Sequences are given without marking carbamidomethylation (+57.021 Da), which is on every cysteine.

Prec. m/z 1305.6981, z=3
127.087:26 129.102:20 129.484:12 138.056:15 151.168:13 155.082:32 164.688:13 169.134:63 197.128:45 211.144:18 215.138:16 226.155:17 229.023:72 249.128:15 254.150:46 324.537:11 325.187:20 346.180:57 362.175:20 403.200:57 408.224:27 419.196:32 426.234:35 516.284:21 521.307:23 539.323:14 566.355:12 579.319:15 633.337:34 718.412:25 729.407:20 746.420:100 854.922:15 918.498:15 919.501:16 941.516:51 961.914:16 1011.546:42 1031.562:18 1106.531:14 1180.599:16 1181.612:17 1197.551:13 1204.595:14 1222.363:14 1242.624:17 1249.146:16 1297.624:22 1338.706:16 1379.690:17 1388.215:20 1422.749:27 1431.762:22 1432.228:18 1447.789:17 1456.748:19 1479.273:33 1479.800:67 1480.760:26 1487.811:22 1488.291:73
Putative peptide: KNSFGVIPSTPLAIHTPLM[+15.9949]PNQSIDVSLPLNTLGPVM, 0.60
Neutral mass: 3914.072 Da
Assignments:
- 249.13: y2
- 254.15: int GPV
- 325.19: int PLN
- 346.18: y3
- 403.20: y4
- 426.23: int PLNT
- 516.28: y5
- 539.32: int PLNTL
- 633.34: b6
- 729.41: b7-NH3
- 746.42: b7
- 941.52: y9
- 1031.56: b10
- 1338.71: y13-NH3
- 1422.75: b27-NH3²⁺
- 1479.27: b28-NH3²⁺
- 1487.81: b28²⁺

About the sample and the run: Biological source: Homo sapiens. The sample: material: frontal cortex; clinical group: Alzheimer's disease. Proteolysis: Lys-N. Instrument and fragmentation method: Orbitrap Eclipse, HCD.